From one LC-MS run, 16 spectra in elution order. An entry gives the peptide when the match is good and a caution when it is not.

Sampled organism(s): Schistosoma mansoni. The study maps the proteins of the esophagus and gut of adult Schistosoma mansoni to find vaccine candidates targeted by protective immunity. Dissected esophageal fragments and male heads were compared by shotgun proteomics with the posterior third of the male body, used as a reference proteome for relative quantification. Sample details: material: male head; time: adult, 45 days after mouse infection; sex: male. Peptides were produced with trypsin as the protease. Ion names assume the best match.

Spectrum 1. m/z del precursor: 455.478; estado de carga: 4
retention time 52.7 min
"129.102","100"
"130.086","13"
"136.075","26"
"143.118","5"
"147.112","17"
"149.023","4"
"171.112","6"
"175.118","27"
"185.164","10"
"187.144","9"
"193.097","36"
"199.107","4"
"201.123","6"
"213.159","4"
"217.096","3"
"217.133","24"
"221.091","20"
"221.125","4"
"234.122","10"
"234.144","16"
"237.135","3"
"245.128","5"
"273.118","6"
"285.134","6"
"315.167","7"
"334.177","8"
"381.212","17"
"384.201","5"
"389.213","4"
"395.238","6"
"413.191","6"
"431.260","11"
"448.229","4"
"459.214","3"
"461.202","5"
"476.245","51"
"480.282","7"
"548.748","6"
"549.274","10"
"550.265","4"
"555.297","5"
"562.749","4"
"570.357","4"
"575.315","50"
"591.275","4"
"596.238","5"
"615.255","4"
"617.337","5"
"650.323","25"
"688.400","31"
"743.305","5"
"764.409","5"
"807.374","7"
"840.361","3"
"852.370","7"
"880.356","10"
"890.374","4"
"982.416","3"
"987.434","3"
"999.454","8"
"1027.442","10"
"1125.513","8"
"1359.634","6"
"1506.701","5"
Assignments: y1 +K (147.112); y2 +S (234.144); y3 +F (381.212); y4 +V (480.282); y5 +H (617.337); y6 +F (764.409); y11 (1359.634); y12 +F (1506.701); y1-18 (129.102); y1-17 (130.086); b2-17 (199.107)
Possible sequences:
1. SKPFTDNHQFHVFSK, probability 0.90
Chemical formula: C84H119N23O23; Measured neutral mass: 1817.883 Da
Probably mixed in: GYLVSVDR/2 at m/z 454.75, with y1 (175.118); b2 (221.091); b3 (334.177); y3 (389.213); y4 (476.245); y5 (575.315); y6 (688.400)

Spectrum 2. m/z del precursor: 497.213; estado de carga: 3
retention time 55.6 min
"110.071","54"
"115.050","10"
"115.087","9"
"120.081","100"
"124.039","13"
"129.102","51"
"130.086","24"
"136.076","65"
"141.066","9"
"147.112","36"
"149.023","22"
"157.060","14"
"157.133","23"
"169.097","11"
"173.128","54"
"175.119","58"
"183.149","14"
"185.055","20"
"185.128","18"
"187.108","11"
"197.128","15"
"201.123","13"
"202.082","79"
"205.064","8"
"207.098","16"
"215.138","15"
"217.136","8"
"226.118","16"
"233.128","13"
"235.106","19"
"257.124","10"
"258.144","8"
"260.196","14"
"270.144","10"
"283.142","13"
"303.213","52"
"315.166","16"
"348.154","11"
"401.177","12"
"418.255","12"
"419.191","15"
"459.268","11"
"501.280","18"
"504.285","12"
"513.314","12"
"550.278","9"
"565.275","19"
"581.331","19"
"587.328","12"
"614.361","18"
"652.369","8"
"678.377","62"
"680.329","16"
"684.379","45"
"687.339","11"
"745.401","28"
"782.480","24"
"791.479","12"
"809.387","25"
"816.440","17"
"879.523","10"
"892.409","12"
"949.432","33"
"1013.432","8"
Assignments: y1 +R (175.119); y2 +K (303.213); y5 +DFD (680.329); y8 +GM[+15.9949]E (1013.432); y7-64 (892.409); y8-64 (949.432); a2 (187.108); imm(F) (120.081)
Possible sequences:
1. VDDFGM[+15.9949]EDFDKR, probability 0.90
Chemical formula: C63H92N16O24S; Measured neutral mass: 1488.617 Da

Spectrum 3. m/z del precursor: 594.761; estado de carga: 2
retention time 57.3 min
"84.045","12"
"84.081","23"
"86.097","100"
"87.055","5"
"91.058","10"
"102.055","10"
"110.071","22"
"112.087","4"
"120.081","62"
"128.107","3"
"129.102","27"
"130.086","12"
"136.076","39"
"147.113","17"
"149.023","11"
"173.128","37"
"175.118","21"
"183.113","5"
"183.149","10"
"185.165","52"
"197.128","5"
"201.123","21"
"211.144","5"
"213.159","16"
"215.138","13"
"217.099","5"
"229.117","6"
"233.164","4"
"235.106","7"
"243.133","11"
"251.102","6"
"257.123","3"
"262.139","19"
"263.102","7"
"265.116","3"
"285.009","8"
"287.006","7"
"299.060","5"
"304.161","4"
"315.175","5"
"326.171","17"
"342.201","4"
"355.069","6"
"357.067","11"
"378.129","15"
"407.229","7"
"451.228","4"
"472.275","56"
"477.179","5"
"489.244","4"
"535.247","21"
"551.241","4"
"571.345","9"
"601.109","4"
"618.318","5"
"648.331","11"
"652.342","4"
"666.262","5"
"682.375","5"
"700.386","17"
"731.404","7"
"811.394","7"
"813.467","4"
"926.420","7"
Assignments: y1 +R (175.118); y5 (535.247); y6 +I (648.331); y7 +Y (811.394); y8 +D (926.420); b2 +FD (263.102); b3 +D (378.129); a2 (235.106); imm(E-18) (84.045); imm(L/I) (86.097); imm(E) (102.055); imm(R-17) (112.087); imm(F) (120.081); imm(Y) (136.076)
Possible sequences:
1. FDDYISGESR, probability 0.99
Chemical formula: C51H73N13O20; Measured neutral mass: 1187.507 Da

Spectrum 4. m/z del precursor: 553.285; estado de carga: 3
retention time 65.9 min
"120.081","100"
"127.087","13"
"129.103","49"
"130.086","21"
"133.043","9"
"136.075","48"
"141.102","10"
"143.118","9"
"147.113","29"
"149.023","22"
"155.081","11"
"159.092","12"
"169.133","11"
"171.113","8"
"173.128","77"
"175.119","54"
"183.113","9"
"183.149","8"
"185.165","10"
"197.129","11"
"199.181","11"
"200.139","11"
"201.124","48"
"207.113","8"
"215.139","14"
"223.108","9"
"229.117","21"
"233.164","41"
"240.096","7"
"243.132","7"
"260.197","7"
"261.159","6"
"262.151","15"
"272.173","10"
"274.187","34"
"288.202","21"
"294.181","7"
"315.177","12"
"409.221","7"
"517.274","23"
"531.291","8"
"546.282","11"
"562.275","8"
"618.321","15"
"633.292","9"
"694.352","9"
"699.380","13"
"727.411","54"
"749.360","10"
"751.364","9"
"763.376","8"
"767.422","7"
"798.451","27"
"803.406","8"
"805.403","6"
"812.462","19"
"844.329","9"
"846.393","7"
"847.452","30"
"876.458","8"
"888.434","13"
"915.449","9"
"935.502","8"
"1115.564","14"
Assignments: y1 +R (175.119); y5 (517.274); y7 +PL (727.411); y8 +A (798.451); y9 +H (935.502); b2 +SL (201.124); y11-18^2 (546.282); b2-18 (183.113); a2 (173.128); imm(F) (120.081)
Possible sequences:
1. SLFSNSSHAPLPTSGR, probability 0.90
Chemical formula: C71H112N22O24; Measured neutral mass: 1656.833 Da

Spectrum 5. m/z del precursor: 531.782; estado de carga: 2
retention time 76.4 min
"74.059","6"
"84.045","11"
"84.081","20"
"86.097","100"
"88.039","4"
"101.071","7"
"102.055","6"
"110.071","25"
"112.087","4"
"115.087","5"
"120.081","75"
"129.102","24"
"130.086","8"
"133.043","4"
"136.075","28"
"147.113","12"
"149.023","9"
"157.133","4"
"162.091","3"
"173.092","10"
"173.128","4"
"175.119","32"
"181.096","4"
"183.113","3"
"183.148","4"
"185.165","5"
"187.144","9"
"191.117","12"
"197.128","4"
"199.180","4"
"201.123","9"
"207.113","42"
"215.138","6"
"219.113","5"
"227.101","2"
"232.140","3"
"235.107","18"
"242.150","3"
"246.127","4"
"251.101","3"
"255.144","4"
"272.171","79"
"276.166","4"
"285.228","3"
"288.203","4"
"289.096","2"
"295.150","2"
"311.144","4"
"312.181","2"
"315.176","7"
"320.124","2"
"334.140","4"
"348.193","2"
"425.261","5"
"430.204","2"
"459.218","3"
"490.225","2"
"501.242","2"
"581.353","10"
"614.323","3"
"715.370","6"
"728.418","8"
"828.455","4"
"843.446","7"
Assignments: y1 +R (175.119); y2 +P (272.171); y5 +QVD (614.323); y6 +T (715.370); y7 +L (828.455); b2 +SF (235.107); b3 +L (348.193); y2-17 (255.144); a2 (207.113); int(LT-28) (187.144); int(LT-18) (197.128); int(LT) (215.138); imm(T) (74.059); imm(Q-17) (84.045); imm(L/I) (86.097); imm(D) (88.039); imm(Q) (101.071); imm(R-17) (112.087); imm(F) (120.081)
Possible sequences:
1. SFLTQVDPR, probability 0.70
2. anything else, probability 0.30
Measured neutral mass: 1061.549 Da

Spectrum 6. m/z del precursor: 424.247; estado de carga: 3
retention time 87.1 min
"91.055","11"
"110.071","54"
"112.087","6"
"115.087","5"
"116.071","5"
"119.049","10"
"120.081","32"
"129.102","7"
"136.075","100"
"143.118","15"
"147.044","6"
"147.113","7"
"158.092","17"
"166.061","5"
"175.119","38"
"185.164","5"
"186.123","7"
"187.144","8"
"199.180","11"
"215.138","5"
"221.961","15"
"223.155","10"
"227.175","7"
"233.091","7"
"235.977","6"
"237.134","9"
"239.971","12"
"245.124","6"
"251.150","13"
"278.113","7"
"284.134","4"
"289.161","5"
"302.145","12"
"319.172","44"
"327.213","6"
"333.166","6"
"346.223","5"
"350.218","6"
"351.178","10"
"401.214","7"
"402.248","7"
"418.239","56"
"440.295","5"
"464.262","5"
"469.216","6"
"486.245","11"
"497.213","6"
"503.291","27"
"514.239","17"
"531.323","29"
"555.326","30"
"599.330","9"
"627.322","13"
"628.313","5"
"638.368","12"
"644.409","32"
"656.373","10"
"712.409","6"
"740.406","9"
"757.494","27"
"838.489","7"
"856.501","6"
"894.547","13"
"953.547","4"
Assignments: y1 +R (175.119); y3 +GS (319.172); y4 +V (418.239); y5 +I (531.323); y6 +L (644.409); y7 +L (757.494); y8 +H (894.547); b2 +YN (278.113); b4 +VH (514.239); b5 +L (627.322); b6 +L (740.406); y1-17 (158.092); y2-17 (245.124); y3-17 (302.145); y4-17 (401.214); b4-17 (497.213); a4 (486.245); a5 (599.330); a6 (712.409); int(LL-28) (199.180); int(HL-28) (223.155); int(LL) (227.175); int(VH) (237.134); int(HL) (251.150); int(VHL) (350.218); int(NVH) (351.178); int(NVHL) (464.262); imm(H) (110.071); imm(R-17) (112.087); imm(Y) (136.075)
Possible sequences:
1. YNVHLLIVGSR, probability 0.99
Chemical formula: C58H95N17O15; Measured neutral mass: 1269.719 Da

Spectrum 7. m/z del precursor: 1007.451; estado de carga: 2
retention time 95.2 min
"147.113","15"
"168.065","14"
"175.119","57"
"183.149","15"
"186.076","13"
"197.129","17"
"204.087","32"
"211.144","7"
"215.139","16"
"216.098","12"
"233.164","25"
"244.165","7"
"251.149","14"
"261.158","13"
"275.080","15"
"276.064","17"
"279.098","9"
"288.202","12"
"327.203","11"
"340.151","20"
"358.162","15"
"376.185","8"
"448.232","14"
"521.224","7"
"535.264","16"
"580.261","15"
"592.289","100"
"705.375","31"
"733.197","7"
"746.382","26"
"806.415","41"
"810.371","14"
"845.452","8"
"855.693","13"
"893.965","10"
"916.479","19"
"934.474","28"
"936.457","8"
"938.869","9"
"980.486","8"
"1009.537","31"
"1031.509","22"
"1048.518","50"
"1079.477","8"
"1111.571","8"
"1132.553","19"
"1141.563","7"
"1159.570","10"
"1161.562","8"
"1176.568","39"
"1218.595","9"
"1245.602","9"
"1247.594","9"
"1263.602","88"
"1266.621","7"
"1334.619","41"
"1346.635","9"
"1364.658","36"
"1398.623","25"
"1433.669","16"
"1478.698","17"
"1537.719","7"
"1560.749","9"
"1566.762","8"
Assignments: y1 +R (175.119); y2 +L (288.202); y3 +C[+57.0215] (448.232); y4 +S (535.264); y5 +G (592.289); y6 +L (705.375); y7 +T (806.415); y8 +Q (934.474); y9 +N (1048.518); y10 +Q (1176.568); y11 +S (1263.602); y12 +T (1364.658); y13 +N (1478.698); b2 +LF (261.158); b3 +D (376.185); y11-18 (1245.602); y12-18 (1346.635); a2 (233.164); int(TL-18) (197.129); int(TL) (215.139); int(NT) (216.098); int(C[+57.0215]N) (275.080); int(DC[+57.0215]) (276.064)
Possible sequences:
1. LFDC[+57.0215]NTSQNQTLGSC[+57.0215]LR, probability 0.90
Chemical formula: C81H132N26O30S2; Measured neutral mass: 2012.887 Da

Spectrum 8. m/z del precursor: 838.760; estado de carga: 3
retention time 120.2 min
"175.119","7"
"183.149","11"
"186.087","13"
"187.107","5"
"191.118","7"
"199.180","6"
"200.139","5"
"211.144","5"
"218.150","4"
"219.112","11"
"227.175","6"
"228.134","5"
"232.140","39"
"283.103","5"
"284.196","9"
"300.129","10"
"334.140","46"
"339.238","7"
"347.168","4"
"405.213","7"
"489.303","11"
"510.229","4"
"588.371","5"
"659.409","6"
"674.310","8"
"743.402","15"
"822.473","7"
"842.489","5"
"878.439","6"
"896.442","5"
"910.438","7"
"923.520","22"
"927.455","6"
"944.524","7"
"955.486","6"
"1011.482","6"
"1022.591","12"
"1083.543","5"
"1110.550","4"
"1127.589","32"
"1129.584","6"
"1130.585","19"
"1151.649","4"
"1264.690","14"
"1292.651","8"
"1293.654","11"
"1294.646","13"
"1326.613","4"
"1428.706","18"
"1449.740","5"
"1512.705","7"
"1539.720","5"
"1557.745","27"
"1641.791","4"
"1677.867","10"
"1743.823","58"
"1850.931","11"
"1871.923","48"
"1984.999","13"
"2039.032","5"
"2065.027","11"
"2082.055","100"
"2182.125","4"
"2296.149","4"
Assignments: y1 +R (175.119); y2 +G (232.140); y3 +D (347.168); y6 +PTE (674.310); y8 +PR (927.455); y10 +VT (1127.589); y13 +SVD (1428.706); y14 +E (1557.745); y15 +W (1743.823); y16 +K (1871.923); y17 +I (1984.999); y18 +P (2082.055); y20 +DV (2296.149); b2 +FA (219.112); b3 +D (334.140); y8-17 (910.438); y9-17 (1011.482); y10-17 (1110.550); y18-17 (2065.027); a2 (191.118); int(PI-28) (183.149); int(SV) (187.107); int(PI) (211.144); int(PIK) (339.238)
Possible sequences:
1. FADVPIKWESVDVTPRPTEDGR, probability 0.99
Chemical formula: C112H172N30O36; Measured neutral mass: 2513.258 Da

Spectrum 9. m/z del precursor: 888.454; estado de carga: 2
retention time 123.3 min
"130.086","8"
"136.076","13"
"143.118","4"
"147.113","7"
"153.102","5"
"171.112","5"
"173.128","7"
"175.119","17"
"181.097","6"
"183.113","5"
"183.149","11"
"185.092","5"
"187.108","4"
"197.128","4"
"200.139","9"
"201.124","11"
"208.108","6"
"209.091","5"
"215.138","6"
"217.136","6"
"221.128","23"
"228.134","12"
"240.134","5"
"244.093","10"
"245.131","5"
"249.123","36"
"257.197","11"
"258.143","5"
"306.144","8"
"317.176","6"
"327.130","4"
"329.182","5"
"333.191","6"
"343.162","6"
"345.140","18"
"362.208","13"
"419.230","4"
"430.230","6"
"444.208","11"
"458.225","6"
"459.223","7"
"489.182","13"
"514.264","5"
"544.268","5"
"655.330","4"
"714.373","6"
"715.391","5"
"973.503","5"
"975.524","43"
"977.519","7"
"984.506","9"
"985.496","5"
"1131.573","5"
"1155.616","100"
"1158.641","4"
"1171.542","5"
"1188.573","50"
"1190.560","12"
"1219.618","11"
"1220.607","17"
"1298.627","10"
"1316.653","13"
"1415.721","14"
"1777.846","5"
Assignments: y1 +R (175.119); y8 (975.524); y10 +PM[+15.9949] (1219.618); b2 +VT (201.124); b3 +G (258.143); b4 +A (329.182); b5 +D (444.208); y4-17 (514.264); y10-64 (1155.616); b2-18 (183.113); b3-18 (240.134); a2 (173.128); imm(Y) (136.076)
Possible sequences:
1. VTGADIPM[+15.9949]PYALNLER, probability 0.90
Chemical formula: C78H126N20O25S; Measured neutral mass: 1774.893 Da

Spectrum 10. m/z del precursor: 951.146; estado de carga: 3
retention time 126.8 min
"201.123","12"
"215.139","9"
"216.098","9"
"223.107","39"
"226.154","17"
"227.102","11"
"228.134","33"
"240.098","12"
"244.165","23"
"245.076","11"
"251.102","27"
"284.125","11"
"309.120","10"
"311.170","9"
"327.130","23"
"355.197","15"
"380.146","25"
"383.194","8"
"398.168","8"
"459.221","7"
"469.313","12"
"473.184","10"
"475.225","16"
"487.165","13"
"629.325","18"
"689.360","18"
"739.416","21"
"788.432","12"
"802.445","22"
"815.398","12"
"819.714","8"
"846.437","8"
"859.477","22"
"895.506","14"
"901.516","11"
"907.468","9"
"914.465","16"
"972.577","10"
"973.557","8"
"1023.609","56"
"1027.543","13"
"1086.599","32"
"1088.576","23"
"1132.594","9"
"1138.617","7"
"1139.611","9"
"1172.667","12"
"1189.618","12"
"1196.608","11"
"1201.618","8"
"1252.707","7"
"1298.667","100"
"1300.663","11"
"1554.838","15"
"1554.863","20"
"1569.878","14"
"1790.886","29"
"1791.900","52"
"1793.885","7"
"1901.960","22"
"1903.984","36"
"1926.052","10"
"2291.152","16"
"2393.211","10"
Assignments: y2 +PK (244.165); y7 (739.416); y8 +R (895.506); y9 +K (1023.609); y10 +D (1138.617); y17 (1926.052); y19^2 +SY (1088.576); y20 +D (2291.152); y21^2 +T (1196.608); b3 +LGG (228.134); y2-18 (226.154); y3-17 (355.197); b4-18 (311.170); int(GGT) (216.098); y10 isotope (1139.611)
Possible sequences:
1. LGGTMTDSYLDEGFLLDKRPGVNQPK, probability 0.90
Chemical formula: C125H199N33O41S; Measured neutral mass: 2850.416 Da

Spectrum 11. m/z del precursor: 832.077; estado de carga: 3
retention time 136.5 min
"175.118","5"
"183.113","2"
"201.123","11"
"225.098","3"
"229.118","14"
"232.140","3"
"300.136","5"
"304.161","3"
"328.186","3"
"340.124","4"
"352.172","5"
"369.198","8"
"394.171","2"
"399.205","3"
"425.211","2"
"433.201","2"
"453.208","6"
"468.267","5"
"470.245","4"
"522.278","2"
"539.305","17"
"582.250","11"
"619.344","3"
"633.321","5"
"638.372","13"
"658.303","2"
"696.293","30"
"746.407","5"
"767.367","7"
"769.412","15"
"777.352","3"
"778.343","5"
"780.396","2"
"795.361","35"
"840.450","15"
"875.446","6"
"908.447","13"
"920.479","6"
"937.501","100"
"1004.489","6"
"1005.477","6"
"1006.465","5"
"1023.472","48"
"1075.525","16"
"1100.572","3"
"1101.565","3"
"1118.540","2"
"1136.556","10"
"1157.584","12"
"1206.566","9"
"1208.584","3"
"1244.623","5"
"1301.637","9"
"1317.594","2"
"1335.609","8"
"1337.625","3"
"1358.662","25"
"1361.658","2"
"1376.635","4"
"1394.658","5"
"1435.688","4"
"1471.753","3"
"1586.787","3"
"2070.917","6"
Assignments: y1 +R (175.118); y2 +G (232.140); y3 +H (369.198); y4 +V (468.267); y5 +A (539.305); y6 +V (638.372); y7 +M (769.412); y8 +A (840.450); y9 +P (937.501); y10 +Y (1100.572); y11 +G (1157.584); y12 +S (1244.623); y13 +G (1301.637); y14 +G (1358.662); y15 +I (1471.753); b2 +HS (225.098); b3 +D (340.124); b4 +L (453.208); b5 +E (582.250); b6 +N (696.293); b7 +V (795.361); b8 +L (908.447); b9 +D (1023.472); b10 +I (1136.556); b13 +GGS (1337.625); b14 +G (1394.658); y3-17 (352.172); y5-17 (522.278); y9-17 (920.479); b7-18 (777.352); b7-17 (778.343); b10-18 (1118.540); b14-18 (1376.635); a4 (425.211); a7 (767.367); int(DL-28) (201.123); int(DL) (229.118); int(PAM) (300.136); int(VLD) (328.186); int(PAMV) (399.205); int(PAMVA) (470.245)
Possible sequences:
1. HSDLENVLDIGGSGYPAMVAVHGR, probability 0.99
Chemical formula: C107H168N32O35S; Measured neutral mass: 2493.209 Da

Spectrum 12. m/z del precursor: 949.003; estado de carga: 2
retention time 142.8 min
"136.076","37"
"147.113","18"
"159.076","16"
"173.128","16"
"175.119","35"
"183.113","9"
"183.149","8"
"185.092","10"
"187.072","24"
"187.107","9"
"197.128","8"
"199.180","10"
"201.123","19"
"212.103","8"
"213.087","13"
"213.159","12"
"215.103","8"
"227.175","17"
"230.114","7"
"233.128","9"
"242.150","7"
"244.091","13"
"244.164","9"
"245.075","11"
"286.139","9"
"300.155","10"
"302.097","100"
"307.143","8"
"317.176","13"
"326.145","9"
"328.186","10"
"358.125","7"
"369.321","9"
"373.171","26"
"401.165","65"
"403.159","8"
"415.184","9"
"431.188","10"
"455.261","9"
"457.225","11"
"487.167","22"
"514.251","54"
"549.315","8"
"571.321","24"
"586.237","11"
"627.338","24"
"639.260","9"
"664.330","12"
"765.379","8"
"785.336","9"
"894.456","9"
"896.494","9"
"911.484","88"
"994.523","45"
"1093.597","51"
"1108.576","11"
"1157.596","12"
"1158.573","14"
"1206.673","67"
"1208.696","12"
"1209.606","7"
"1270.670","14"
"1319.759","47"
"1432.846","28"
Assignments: y1 +R (175.119); y4 +FLN (549.315); y7 +PHQ (911.484); y9 +VM[+15.9949] (1157.596); y10 +I (1270.670); b2 +DA (187.072); b3 +D (302.097); b4 +V (401.165); b5 +L (514.251); b6 +I (627.338); y7-17 (894.456); y8-64 (994.523); y9-64 (1093.597); y10-64 (1206.673); y11-64 (1319.759); y12-64 (1432.846); a2 (159.076); a4 (373.171); int(ADV) (286.139); int(DVL) (328.186)
Possible sequences:
1. DADVLIIVM[+15.9949]PHQFLNR, probability 0.99
Chemical formula: C85H137N23O24S; Measured neutral mass: 1895.991 Da

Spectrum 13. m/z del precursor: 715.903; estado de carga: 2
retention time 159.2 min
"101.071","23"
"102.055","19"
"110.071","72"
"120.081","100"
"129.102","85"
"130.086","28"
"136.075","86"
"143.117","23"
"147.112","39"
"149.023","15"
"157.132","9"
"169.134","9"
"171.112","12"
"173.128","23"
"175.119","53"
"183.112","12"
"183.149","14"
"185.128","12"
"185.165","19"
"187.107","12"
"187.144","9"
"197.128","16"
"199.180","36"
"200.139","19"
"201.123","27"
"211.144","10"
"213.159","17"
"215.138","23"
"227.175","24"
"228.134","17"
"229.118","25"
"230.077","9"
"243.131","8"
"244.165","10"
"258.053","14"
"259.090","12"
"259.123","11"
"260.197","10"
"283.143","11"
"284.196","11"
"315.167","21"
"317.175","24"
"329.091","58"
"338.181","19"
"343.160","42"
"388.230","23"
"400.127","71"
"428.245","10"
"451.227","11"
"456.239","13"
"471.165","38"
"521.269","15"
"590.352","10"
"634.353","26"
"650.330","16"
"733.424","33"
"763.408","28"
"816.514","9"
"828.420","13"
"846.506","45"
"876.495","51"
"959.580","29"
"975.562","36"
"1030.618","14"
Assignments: y1 +R (175.119); y3 +VN (388.230); y5 +FD (650.330); y6 +I (763.408); y7 +I (876.495); y8 +V (975.562); b2 +LD (229.118); b3 +N (343.160); b4 +L (456.239); a2 (201.123); a3 (315.167); imm(F) (120.081)
Possible sequences:
1. LDNLVIIFDVNR, probability 0.99
Chemical formula: C65H107N17O19; Measured neutral mass: 1429.791 Da

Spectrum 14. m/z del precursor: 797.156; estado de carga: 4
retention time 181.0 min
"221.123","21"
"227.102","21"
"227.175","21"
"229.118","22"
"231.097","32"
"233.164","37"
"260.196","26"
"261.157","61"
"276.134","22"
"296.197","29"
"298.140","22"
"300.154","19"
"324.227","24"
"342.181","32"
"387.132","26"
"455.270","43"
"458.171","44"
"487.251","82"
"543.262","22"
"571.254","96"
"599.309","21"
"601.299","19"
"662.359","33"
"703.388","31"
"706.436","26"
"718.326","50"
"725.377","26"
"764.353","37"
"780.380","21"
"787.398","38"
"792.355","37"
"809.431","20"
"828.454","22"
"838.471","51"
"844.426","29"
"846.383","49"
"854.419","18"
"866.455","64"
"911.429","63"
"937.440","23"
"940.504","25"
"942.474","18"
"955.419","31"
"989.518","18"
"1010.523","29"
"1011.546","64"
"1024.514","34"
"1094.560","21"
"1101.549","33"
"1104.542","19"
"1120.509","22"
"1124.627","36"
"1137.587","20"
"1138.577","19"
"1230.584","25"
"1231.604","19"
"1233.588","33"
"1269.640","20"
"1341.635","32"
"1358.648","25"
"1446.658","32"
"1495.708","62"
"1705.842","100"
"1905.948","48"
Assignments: y2 +IK (260.196); y5 +SHD (599.309); y7 +ST (787.398); y10 +SNI (1101.549); y11 +E (1230.584); y12 +Q (1358.648); y13 +H (1495.708); y15 +PL (1705.842); y17 +SL (1905.948); b2 +TE (231.097); b7 (792.355); b8 +Y (955.419); y12-17 (1341.635); y15-18^2 (844.426); int(EGL) (300.154); int(LPL) (324.227)
Possible sequences:
1. TEEGLFDYVILSLPLHQESNISTSHDIK, probability 0.90
Chemical formula: C142H221N35O48; Measured neutral mass: 3184.595 Da

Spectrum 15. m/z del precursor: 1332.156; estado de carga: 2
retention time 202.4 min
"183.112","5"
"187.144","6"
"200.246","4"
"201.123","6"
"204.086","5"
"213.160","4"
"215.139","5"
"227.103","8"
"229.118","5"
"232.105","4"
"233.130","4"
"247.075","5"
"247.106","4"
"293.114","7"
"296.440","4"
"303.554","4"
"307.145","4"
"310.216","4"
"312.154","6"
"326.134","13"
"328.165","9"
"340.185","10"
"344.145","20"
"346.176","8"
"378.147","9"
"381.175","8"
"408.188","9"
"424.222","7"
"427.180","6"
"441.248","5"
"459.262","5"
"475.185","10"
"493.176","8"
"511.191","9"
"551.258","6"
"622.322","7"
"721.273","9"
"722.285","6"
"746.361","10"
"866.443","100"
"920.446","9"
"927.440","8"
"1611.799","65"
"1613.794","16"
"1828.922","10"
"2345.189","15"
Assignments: y2 +C[+57.0215]K (307.145); y3 +T (408.188); y5 +TL (622.322); y7 +PF (866.443); y14 (1611.799); b2 +EV (229.118); b3 +D (344.145); b4 +M (475.185); y8-17 (920.446); b3-18 (326.134); a2 (201.123); int(TI-28) (187.144); int(TI) (215.139); int(PE) (227.103); int(DM) (247.075); int(PFT-18) (328.165); int(PEL) (340.185); int(PFT) (346.176); int(PFTL) (459.262)
Possible sequences:
1. EVDMYTITVPELTFSAPFTLTC[+57.0215]K, probability 0.90
Chemical formula: C121H187N25O38S2; Measured neutral mass: 2662.297 Da

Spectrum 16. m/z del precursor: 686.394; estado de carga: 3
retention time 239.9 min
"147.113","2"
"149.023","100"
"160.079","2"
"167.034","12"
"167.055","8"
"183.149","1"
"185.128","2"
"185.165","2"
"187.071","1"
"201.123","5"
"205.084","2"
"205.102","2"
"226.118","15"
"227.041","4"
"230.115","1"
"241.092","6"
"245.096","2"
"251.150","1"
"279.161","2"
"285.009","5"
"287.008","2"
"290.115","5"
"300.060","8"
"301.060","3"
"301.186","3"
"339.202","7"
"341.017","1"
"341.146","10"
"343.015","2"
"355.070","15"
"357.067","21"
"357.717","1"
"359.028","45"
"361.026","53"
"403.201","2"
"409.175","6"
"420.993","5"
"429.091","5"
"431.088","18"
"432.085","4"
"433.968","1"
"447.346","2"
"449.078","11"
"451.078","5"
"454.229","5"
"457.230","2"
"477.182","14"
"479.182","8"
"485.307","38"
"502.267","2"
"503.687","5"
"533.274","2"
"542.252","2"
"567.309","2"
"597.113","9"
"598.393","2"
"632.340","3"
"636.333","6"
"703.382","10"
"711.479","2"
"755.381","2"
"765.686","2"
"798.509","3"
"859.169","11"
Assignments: y1 +K (147.113); y4 +PQI (485.307); y5 +I (598.393); y6 +L (711.479); y7 +S (798.509); a2 (205.102)
Possible sequences:
1. MTPQDLISLLFSLIPQIK, probability 0.90
Chemical formula: C96H161N21O26S; Measured neutral mass: 2056.160 Da